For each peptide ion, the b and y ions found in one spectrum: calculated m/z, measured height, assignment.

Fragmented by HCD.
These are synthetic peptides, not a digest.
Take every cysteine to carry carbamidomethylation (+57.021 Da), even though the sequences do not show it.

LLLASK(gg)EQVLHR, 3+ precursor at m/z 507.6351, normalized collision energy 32
175.119  24 <y1> | 227.175  48 <b2> | 262.669  1 <y4²⁺> | 312.178  32 <y2> | 340.259  4 <b3> |
425.262  41 <y3> | 499.287  2 <b8²⁺> | 512.288  20 <y7²⁺> | 524.330  21 <y4> | 555.804  60 <y8²⁺> |
591.323  69 <y9²⁺> | 647.865  100 <y10²⁺> | 652.389  27 <y5> | 704.407  21 <y11²⁺> | 781.432  40 <y6> |
1023.569  6 <y7> | 1110.601  15 <y8> | 1181.639  8 <y9>

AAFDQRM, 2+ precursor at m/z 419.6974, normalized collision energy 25
143.081  32 <b2> | 150.058  2 <y1> | 290.150  4 <b3> | 306.159  4 <y2> | 348.660  51 <y5²⁺> |
384.179  8 <y6²⁺> | 405.177  1 <b4> | 434.218  45 <y3> | 549.245  62 <y4> | 689.337  2 <b6> |
696.313  100 <y5> | 767.350  15 <y6>

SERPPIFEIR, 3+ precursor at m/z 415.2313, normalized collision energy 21
175.119  2 <y1> | 217.082  5 <b2> | 235.622  5 <b4²⁺> | 282.661  21 <y4²⁺> | 284.148  34 <b5²⁺> |
288.203  17 <y2> | 340.690  10 <b6²⁺> | 373.183  5 <b3> | 414.224  4 <b7²⁺> | 417.246  24 <y3> |
470.236  21 <b4> | 478.745  1 <b8²⁺> | 514.306  22 <y8²⁺> | 564.314  100 <y4> | 578.827  8 <y9²⁺> |
677.398  5 <y5> | 680.373  27 <b6> | 827.441  2 <b7>

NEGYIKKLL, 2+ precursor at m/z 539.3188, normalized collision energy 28
132.102  19 <y1> | 244.093  98 <b2> | 245.186  35 <y2> | 301.114  36 <b3> | 373.281  30 <y3> |
389.265  2 <y6²⁺> | 417.229  5 <b7²⁺> | 417.776  51 <y7²⁺> | 464.178  28 <b4> | 473.771  68 <b8²⁺> |
482.297  47 <y8²⁺> | 501.376  35 <y4> | 577.262  8 <b5> | 614.460  37 <y5> | 705.357  3 <b6> |
777.523  19 <y6> | 833.452  34 <b7> | 834.545  100 <y7> | 946.536  9 <b8> | 963.587  7 <y8>

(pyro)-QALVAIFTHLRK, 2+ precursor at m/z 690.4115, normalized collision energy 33
147.113  9 <y1> | 296.160  28 <b3> | 303.214  12 <y2> | 395.229  100 <b4> | 401.240  8 <y6²⁺> |
416.298  11 <y3> | 457.782  11 <y7²⁺> | 466.266  84 <b5> | 493.301  32 <y8²⁺> | 542.835  12 <y9²⁺> |
553.357  21 <y4> | 579.350  13 <b6> | 599.377  2 <y10²⁺> | 617.359  3 <b11²⁺> | 654.405  37 <y5> |
726.419  2 <b7> | 801.473  94 <y6> | 914.557  52 <y7> | 985.594  77 <y8> | 1084.663  8 <y9>

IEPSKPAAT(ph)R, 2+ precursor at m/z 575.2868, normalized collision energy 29
175.119  10 <y1> | 243.134  51 <b2> | 454.223  100 <y8²⁺> | 518.745  5 <y9²⁺> | 595.260  27 <y5> |
723.355  3 <y6> | 907.440  50 <y8>